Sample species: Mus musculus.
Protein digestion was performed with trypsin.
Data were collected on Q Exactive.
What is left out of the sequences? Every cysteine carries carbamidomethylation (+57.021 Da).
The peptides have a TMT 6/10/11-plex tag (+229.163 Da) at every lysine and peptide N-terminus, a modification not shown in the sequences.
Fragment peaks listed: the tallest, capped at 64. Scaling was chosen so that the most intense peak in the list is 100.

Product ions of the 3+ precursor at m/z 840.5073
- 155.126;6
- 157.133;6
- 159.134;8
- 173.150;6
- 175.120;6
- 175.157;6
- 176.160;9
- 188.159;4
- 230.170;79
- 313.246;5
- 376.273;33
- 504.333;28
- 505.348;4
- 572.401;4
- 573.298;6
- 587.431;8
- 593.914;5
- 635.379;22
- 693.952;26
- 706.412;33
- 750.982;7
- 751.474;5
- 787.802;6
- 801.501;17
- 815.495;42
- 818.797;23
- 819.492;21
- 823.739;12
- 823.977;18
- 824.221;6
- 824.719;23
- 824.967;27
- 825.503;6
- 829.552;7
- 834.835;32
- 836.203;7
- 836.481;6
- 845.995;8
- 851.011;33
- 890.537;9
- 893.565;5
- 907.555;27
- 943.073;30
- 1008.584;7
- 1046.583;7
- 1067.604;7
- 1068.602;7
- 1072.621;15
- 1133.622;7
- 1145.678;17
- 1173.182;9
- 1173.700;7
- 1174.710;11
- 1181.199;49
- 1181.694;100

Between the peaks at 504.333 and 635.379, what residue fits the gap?
The spacing of 131.046 matches methionine (M), whose residue mass is 131.040.

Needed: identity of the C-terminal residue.
Lysine [K].

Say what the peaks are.
376.273 -> y1 +K, 504.333 -> y2 +Q, 635.379 -> y3 +M, 706.412 -> y4 +A, 819.492 -> y5 +L, 890.537 -> y6 +A, 1133.622 -> y8 +NE, 845.995 -> y11^2 +KAE, 587.431 -> b1 +K, 829.552 -> b3 +LE, 593.914 -> b4^2 +K, 693.952 -> b6^2 +AE, 750.982 -> b7^2 +N, 815.495 -> b8^2 +E, 851.011 -> b9^2 +A, 907.555 -> b10^2 +L, 943.073 -> b11^2 +A, 1008.584 -> b12^2 +M, 1072.621 -> b13^2 +Q, 834.835 -> p-17^3, 230.170 -> tag ion

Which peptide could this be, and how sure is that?
KLEKAENEALAMQK - 99%

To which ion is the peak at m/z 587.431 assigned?
The m/z 587.431 peak is b1, meaning the first residue (K), charge 1+.

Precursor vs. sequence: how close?
Calc. m/z 840.5061, error +1.4 ppm.